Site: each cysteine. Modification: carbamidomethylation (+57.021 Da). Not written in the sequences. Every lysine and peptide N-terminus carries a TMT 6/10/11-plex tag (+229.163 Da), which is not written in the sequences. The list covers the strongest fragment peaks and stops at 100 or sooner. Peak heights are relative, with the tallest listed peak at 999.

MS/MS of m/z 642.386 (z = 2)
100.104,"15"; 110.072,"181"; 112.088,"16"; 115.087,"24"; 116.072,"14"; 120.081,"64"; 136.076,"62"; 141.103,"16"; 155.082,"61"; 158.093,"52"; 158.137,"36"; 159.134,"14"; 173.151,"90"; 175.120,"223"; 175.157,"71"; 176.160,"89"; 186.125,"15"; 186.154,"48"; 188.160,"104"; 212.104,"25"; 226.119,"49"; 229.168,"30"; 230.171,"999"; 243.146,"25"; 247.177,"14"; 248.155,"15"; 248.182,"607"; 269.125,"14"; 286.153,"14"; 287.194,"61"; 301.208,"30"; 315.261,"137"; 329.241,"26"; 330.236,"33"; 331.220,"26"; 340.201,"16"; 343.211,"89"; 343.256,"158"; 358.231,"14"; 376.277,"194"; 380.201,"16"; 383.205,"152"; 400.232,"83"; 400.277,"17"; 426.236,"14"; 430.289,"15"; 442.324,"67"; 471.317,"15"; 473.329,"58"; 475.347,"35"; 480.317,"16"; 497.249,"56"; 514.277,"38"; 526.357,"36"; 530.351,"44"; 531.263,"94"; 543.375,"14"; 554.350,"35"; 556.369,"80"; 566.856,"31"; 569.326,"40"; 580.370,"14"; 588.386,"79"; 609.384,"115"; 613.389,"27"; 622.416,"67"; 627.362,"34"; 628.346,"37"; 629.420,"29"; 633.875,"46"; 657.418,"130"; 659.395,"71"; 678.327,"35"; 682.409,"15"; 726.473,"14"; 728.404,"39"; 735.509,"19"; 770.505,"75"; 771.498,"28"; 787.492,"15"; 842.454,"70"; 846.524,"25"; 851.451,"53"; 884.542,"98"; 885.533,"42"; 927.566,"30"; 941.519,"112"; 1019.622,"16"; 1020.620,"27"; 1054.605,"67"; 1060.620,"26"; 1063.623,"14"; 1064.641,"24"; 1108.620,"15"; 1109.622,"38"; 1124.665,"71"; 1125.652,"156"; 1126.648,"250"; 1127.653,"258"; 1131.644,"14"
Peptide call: LVNTINPGAR, 99%
Modified residues: only the fixed ones | Monoisotopic mass: 1282.7560 Da | Intensity explained: 40% | Cleavages seen: 7 of 9 | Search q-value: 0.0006 | Order not shown by the fragments: P7-A9
Explained peaks: y1 +R = 175.120, y4 +PGA = 400.232, y5 +N = 514.277, y6 +I = 627.362, y7 +T = 728.404, y8 +N = 842.454, y9 +V = 941.519, b1 +L = 343.256, b2 +V = 442.324, b3 +N = 556.369, b4 +T = 657.418, b5 +I = 770.505, b6 +N = 884.542, y1-NH3 = 158.093, y3-NH3 = 286.153, y4-NH3 = 383.205, y5-NH3 = 497.249, b8-H2O = 1020.620, a1 = 315.261, a4 = 629.420, prec-NH3^2 = 633.875, int(PGA) = 226.119, int(NPG) = 269.125, int(TINP) = 426.236, imm R-NH3 = 112.088, cleaved tag = 230.171

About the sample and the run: Derived from Homo sapiens. Sample details: run type: fraction series; material: synovial tissue; mixed groups: rheumatoid arthritis pools and osteoarthritis pools; extract: high pH reversed-phase peptide fraction. Cleavage enzyme: trypsin. Instrument = Q Exactive; fragmentation = HCD.